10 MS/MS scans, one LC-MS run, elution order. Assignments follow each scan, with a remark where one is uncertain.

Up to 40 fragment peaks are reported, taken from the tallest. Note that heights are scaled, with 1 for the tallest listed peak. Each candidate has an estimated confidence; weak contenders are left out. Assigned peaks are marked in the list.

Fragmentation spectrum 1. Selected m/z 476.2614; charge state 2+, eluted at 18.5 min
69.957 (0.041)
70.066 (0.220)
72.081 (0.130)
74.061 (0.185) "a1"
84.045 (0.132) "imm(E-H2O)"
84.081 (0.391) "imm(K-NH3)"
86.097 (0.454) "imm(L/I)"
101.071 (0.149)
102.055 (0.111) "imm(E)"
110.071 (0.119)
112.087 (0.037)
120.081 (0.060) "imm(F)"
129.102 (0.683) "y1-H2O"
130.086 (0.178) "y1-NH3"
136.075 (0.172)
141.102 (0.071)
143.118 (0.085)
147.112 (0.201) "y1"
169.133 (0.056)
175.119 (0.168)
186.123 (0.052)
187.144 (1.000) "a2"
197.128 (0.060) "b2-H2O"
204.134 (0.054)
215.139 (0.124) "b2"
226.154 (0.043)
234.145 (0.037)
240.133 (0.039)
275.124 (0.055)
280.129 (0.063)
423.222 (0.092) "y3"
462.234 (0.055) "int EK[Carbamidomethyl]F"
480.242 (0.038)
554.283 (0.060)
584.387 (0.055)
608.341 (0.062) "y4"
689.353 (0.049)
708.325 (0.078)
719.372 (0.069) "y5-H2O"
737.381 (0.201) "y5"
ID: TIEK[Carbamidomethyl]FEK, 0.65; alternatively TIEKFE[Carbamidomethyl]K, 0.05
The site of the modification is ambiguous.

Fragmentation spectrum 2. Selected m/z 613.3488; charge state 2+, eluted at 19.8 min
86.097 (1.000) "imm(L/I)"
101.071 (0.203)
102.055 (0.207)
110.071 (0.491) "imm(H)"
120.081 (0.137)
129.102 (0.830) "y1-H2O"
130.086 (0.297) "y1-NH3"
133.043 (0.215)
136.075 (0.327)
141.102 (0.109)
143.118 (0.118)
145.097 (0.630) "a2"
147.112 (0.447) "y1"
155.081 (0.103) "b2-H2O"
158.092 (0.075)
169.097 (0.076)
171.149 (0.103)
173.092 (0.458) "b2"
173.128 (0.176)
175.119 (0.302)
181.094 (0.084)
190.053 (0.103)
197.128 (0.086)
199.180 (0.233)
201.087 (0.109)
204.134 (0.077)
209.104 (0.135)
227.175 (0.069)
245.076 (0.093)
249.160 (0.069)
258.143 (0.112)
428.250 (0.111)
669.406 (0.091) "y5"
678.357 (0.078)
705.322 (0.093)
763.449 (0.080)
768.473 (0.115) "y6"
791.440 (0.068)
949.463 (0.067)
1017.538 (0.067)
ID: TADGIVSH[Carbamidomethyl]LKK, 0.30; alternatively TADGIVSHLK[Carbamidomethyl]K, 0.10
The site of the modification is ambiguous.

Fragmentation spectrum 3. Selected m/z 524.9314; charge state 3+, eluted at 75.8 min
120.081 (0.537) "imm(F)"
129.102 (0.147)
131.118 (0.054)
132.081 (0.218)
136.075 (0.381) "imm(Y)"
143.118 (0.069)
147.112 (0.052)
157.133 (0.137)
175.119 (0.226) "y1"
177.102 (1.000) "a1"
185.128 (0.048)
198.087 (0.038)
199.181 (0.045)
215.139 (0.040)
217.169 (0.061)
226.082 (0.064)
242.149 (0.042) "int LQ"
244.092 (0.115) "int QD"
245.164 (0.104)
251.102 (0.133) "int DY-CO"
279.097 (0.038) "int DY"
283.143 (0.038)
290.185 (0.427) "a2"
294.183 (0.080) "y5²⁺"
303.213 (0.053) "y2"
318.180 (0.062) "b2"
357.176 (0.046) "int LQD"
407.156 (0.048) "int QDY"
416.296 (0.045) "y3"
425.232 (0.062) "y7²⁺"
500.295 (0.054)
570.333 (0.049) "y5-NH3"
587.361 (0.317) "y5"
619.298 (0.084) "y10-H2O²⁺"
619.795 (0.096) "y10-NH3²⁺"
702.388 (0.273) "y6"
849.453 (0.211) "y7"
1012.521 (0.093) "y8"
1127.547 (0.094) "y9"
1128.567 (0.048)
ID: [Carbamidomethyl]-FLQDYFDGNLKR, 0.70

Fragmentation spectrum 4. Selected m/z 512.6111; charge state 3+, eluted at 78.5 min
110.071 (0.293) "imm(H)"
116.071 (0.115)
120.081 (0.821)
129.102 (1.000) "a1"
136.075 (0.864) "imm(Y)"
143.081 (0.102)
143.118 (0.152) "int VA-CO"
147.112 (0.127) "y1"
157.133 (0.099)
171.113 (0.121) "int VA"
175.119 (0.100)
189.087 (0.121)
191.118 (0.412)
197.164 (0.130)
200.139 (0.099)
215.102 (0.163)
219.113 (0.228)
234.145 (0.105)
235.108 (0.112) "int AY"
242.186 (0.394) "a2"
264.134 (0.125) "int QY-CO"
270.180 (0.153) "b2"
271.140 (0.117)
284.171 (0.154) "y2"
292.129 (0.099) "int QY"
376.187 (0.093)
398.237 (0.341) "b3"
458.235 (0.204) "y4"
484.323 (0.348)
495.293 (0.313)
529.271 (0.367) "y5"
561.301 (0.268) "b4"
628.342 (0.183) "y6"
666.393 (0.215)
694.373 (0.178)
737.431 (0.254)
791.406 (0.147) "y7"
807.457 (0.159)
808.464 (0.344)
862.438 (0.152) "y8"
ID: [Carbamidomethyl]-VIQYLAYVASSHK, 0.70

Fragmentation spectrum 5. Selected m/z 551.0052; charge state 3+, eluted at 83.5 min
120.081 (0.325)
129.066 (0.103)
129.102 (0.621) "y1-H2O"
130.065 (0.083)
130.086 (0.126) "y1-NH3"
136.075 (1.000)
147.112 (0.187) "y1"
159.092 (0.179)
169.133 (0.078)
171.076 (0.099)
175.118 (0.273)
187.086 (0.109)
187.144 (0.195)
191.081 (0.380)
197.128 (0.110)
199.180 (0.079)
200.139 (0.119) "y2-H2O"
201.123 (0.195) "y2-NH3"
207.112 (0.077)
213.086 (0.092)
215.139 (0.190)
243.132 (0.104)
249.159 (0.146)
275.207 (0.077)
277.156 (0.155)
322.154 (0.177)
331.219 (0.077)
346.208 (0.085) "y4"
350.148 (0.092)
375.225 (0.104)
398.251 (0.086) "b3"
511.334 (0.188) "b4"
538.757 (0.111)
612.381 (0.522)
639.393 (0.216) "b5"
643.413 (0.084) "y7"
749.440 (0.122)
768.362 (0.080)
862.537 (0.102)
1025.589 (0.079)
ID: [Carbamidomethyl]-RLAIQLGAQALLGAAK, 0.35

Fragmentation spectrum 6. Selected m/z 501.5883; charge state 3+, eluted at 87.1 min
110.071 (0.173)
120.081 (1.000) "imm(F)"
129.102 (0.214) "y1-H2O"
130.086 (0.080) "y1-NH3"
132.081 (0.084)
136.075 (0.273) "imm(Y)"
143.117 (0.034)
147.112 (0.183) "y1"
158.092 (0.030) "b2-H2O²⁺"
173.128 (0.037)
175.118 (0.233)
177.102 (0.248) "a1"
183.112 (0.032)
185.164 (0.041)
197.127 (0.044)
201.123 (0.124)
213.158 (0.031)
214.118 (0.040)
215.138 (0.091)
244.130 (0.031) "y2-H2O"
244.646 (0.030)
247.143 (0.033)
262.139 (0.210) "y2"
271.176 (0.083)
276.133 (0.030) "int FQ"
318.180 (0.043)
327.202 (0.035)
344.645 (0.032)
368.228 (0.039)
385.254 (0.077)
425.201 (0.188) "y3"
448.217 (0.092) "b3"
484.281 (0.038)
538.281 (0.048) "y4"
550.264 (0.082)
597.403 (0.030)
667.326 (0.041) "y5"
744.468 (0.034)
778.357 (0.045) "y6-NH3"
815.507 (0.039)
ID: [Carbamidomethyl]-FKDIFQEIYDK, 0.70

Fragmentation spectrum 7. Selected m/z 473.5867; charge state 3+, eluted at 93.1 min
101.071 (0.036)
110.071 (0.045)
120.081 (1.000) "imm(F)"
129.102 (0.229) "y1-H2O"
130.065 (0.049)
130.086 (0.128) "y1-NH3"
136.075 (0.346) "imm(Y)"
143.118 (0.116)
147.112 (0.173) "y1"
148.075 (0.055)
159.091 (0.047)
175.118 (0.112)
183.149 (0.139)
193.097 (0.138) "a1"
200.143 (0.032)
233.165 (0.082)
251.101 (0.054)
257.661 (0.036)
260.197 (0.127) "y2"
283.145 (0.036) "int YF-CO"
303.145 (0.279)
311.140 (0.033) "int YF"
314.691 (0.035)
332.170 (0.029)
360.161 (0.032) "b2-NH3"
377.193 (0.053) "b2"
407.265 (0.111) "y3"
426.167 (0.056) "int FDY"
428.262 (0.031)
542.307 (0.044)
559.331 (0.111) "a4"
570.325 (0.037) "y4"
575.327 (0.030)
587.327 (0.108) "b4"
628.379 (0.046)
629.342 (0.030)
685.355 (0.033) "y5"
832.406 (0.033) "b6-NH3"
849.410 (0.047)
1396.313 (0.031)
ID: [Carbamidomethyl]-YRPLFDYFLK, 0.70

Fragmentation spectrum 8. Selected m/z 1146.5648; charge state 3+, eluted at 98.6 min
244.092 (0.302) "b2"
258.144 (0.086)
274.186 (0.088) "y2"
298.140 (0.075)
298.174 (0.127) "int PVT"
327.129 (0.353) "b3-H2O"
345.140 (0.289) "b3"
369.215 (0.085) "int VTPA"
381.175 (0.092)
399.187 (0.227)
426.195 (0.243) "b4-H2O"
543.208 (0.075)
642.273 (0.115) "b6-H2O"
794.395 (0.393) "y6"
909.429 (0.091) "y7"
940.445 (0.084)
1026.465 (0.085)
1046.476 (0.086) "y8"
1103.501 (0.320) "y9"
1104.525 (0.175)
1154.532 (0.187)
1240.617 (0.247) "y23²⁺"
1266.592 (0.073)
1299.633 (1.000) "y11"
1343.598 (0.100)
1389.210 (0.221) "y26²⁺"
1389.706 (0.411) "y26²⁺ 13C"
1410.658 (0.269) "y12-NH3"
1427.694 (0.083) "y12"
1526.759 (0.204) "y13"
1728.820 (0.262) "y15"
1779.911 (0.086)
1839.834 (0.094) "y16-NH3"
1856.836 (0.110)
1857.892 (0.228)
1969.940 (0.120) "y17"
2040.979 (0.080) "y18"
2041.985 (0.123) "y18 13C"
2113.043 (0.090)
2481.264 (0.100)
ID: QDTVSEPVTPASLAALQSDVQPVGHDYVEEVR isolated at M+1, 0.90
Modifications: none; Calculated mass: 3435.6794 Da

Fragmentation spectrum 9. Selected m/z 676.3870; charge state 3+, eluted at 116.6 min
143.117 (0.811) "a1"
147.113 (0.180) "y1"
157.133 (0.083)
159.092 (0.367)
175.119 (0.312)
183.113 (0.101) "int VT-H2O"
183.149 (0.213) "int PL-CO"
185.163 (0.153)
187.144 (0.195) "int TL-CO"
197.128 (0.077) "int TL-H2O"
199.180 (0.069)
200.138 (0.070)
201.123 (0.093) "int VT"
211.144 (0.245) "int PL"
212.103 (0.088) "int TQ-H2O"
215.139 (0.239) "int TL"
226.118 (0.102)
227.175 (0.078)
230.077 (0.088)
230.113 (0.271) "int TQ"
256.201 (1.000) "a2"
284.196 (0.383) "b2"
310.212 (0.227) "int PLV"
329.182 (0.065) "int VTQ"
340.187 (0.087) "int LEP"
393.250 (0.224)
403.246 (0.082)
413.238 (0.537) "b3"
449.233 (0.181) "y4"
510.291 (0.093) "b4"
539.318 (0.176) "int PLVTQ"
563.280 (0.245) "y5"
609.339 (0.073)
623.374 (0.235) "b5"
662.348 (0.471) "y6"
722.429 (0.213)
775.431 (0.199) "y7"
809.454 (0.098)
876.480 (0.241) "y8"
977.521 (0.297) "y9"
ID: [Carbamidomethyl]-LLEPLVTQVTTLVNTNSK, 0.75

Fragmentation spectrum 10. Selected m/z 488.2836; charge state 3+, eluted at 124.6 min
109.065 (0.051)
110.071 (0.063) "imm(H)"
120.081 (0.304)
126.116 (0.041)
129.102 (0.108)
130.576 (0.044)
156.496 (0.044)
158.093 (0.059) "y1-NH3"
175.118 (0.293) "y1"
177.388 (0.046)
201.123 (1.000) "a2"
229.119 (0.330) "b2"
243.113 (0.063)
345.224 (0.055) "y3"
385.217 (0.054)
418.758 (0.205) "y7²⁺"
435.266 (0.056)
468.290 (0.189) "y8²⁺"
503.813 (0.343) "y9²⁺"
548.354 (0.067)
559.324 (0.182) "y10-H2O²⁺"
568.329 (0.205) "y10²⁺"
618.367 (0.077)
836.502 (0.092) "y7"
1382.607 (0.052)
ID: DLVEAVAH[Carbamidomethyl]ILGIR, 0.70

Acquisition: The sample analysed here came from Homo sapiens. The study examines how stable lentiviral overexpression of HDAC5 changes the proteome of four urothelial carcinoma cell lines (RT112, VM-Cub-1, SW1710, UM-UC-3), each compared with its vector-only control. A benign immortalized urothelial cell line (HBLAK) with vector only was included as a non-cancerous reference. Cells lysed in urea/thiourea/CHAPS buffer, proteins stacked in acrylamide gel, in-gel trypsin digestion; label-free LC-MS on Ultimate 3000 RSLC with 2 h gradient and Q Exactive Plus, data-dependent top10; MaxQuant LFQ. Conditions of this sample: strain: RT-112; material: cultured cells; genotype: HDAC5 overexpression (lentiviral); health: urothelial carcinoma; medium: DMEM GlutaMAX with 10% fetal calf serum. Proteins were proteolysed with trypsin. These are HCD spectra.